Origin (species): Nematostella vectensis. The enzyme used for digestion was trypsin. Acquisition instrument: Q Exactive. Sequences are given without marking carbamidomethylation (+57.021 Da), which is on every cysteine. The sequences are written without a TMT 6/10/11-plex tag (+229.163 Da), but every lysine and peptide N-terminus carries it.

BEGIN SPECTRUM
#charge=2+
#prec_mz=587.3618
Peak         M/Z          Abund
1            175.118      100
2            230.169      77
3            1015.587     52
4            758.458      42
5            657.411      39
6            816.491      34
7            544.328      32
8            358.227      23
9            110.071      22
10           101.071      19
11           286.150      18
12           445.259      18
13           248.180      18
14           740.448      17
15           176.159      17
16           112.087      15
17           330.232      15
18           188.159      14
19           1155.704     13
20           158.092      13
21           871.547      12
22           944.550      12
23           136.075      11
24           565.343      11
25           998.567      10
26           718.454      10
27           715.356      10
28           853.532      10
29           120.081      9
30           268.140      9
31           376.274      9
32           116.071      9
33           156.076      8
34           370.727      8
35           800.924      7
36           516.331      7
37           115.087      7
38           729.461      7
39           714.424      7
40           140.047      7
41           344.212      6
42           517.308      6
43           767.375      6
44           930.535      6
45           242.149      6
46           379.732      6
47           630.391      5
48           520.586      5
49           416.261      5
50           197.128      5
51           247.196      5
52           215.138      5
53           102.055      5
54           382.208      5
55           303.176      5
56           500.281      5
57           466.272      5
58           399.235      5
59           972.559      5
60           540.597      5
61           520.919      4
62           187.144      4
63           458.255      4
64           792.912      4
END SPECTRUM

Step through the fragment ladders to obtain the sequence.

Precursor record: m/z 587.3618 | charge 2+ | neutral mass 1172.709 Da.

For the y series, read from the C-terminus and start from water plus a proton (19.018):
y1 175.118: +156.100 = R
y2 303.176: +128.058 = Q
y3 416.261: +113.085 = L/I
y4 517.308: +101.047 = T
y5 630.391: +113.083 = L/I
y6 729.461: +99.070 = V
y7 816.491: +87.030 = S
MH+ minus the last y ion: 357.23 = Q with the terminal +229.16

We read the b series from the N-terminus, starting from a proton (1.007):
b1 358.227: +357.220 = Q with the terminal +229.16
b2 445.259: +87.032 = S
b3 544.328: +99.069 = V
b4 657.411: +113.083 = L/I
b5 758.458: +101.047 = T
b6 871.547: +113.089 = L/I
Remainder from the last b ion to MH+ minus water: 284.16 = a gap that may be Q + R (this step gives no order)

Record: peptide QSVLTLQR, matched; mass 1172.708 Da, calculated. The steps do not tell L from I, so the letters chosen there are not shown by the ladders.

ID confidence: very strong
Peaks accounted for: Imm-Q 101.071 | Imm-R-NH3 112.087 | y1-NH3 158.092 | y1 175.118 | internal-LT-CO 187.144 | internal-LT-H2O 197.128 | internal-LT 215.138 | intact tag 230.169 | internal-LQ 242.149 | y2-NH3 286.150 | y2 303.176 | a1 330.232 | b1 358.227 | y3-NH3 399.235 | y3 416.261 | b2 445.259 | y4-NH3 500.281 | a3 516.331 | y4 517.308 | b3 544.328 | y5 630.391 | b4 657.411 | y6 729.461 | b5-H2O 740.448 | b5 758.458 | y7 816.491 | b6-H2O 853.532 | b6 871.547